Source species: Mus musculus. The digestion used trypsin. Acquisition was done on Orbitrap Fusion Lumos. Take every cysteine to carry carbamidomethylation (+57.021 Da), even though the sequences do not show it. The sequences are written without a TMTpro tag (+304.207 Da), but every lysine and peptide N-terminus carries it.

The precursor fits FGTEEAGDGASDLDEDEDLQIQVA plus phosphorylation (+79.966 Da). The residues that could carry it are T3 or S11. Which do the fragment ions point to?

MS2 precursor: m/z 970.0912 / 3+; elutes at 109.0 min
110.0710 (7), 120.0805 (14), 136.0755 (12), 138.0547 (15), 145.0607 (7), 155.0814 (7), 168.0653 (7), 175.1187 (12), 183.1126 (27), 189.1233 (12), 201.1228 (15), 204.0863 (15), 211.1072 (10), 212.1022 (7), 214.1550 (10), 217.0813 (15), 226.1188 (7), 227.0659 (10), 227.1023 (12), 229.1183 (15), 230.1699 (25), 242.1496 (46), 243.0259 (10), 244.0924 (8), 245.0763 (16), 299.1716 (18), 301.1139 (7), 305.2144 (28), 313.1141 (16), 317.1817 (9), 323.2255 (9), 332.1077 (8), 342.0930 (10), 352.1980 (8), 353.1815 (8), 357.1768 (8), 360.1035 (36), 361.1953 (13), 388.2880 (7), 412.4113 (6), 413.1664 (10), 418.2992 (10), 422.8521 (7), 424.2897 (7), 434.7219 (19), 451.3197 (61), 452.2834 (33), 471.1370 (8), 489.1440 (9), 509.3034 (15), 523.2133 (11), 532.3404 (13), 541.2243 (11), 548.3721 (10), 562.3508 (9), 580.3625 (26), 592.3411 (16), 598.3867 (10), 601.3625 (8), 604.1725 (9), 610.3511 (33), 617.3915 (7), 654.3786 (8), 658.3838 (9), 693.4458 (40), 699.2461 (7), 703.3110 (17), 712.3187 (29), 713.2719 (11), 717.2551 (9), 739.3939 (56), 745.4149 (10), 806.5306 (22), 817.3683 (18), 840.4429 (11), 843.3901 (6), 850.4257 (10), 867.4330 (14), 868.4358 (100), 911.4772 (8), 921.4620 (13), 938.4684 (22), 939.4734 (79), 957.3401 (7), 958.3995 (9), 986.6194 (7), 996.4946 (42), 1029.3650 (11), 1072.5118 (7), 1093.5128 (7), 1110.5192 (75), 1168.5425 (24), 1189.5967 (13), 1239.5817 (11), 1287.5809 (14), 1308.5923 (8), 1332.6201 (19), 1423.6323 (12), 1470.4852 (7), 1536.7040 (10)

So it is S11: FGTEEAGDGAS(ph)DLDEDEDLQIQVA. b4 at 739.3939, b5 at 868.4358 and b6 at 939.4734 will fit S11 but will not fit T3.

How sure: 99%
Interpreted peaks: 189.1233 (y2), 317.1817 (y3), 452.2834 (b1), 509.3034 (b2), 610.3511 (b3), 739.3939 (b4), 868.4358 (b5), 939.4734 (b6), 996.4946 (b7), 1168.5425 (b9), 1239.5817 (b10), 299.1716 (y3-H2O), 654.3786 (y6-NH3), 592.3411 (b3-H2O), 850.4257 (b5-H2O), 921.4620 (b6-H2O), 1093.5128 (b8-H2O), 1308.5923 (b11-H3PO4), 1423.6323 (b12-H3PO4), 1536.7040 (b13-H3PO4), 424.2897 (a1), 840.4429 (a5), 911.4772 (a6), 244.0924 (int. AGD), 301.1139 (int. AGDG), 342.0930 (int. DED-H2O), 357.1768 (int. DLQ), 360.1035 (int. DED), 489.1440 (int. DEDE), 120.0805 (imm F), 305.2144 (tag ion)